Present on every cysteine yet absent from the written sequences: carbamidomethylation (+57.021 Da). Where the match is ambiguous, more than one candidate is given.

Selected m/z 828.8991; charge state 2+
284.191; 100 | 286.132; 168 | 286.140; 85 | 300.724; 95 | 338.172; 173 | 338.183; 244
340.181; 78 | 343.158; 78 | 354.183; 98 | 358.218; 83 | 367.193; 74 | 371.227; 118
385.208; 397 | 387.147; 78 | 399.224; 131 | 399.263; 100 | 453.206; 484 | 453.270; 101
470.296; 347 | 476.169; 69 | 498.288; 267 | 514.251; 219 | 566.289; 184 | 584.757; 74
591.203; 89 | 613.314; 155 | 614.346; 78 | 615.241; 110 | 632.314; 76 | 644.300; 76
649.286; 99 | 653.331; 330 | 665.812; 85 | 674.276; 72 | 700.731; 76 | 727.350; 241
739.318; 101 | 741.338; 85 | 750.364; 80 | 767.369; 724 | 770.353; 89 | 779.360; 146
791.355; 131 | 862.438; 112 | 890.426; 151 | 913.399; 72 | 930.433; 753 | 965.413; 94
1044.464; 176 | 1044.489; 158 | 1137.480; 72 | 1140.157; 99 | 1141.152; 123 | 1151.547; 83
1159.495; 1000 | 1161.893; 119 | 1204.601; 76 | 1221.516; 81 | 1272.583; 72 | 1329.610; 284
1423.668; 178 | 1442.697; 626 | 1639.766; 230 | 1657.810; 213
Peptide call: VDLGLDNYNSLDYR (high, 99%)
Molecular formula: C72H109N19O26; Mass error: +2.7 ppm; Explained intensity: 63%; Backbone bonds with an ion: 12 of 13; Protein: TonB-linked outer membrane protein, SusC/RagA family (SAMN05444388_103166, A0A1M5KPX7); Residues: 471-484; Taxon: Flavobacterium johnsoniae
Fragment annotation: 286.140: DLG internal; 338.183: y2; 343.158: LDN internal; 367.193: b4-H2O; 385.208: b4; 399.224: DLGL internal; 453.206: y3; 470.296: a5; 498.288: b5; 566.289: y4; 613.314: b6; 653.331: y5; 727.350: b7; 767.369: y6; 770.353: y13-H2O++; 779.360: y13++; 890.426: b8; 913.399: y7-NH3; 930.433: y7; 1044.464: y8; 1159.495: y9; 1204.601: b11; 1272.583: y10; 1329.610: y11; 1442.697: y12

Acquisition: Organism: Flavobacterium johnsoniae. Recorded for this sample: medium: CYE medium. The proteins underwent trypsin digestion. Instrument: timsTOF Pro.